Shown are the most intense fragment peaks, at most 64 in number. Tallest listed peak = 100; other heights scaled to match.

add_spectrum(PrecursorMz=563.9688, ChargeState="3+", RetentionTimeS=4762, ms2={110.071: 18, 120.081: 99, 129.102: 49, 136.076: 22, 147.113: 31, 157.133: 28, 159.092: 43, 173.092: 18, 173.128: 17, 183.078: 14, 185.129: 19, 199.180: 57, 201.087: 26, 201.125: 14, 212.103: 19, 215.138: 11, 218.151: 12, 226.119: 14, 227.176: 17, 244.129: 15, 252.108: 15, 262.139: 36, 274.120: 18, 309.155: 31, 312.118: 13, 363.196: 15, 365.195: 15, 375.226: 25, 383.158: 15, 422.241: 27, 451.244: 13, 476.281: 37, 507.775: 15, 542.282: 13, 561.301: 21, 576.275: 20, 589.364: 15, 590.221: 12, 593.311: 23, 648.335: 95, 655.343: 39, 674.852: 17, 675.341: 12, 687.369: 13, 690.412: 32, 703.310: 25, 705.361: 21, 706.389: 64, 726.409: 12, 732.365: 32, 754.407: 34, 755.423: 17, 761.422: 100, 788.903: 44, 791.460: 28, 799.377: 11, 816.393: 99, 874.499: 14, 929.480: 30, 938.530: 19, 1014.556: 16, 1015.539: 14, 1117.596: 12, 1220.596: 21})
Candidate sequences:
#1 ILDKCNEIISWLDK [very strong, 99%]
Modifications: none
Chemical formula: C76H124N18O23S
Precursor error: +2.3 ppm
Explained intensity: 47%
Cleavages seen: 12 of 13
Source protein: Heat shock cognate 71 kDa protein (Hspa8, P63017)
Location: 570-583
Species: Mus musculus
Precursor neutral mass: 1688.885 Da
Residues the ladder does not order: N6-E7
Annotated peaks: 761.422 -> y6, 816.393 -> b7, 648.335 -> y5, 199.180 -> a2, 129.102 -> y1-H2O, 788.903 -> y13++, 159.092 -> imm. W, 262.139 -> y2, 732.365 -> y12++, 147.113 -> y1, 929.480 -> b8, 375.226 -> y3, 1220.596 -> y10, 561.301 -> y4, 274.120 -> int SW, 173.128 -> int IS-CO, 227.176 -> b2, 674.852 -> y11++, 244.129 -> y2-H2O, 874.499 -> y7, 201.125 -> int IS, 1117.596 -> y9, 799.377 -> b7-NH3

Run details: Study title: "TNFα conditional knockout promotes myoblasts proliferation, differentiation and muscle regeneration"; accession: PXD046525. The sample is from Mus musculus. Sample conditions: material: primary myoblasts; genotype: floxed control (Tnf flox); time: 2 days differentiation; extract: cytoplasmic protein fraction. The proteins underwent trypsin digestion. Spectra were recorded on Orbitrap Exploris 480 using HCD fragmentation.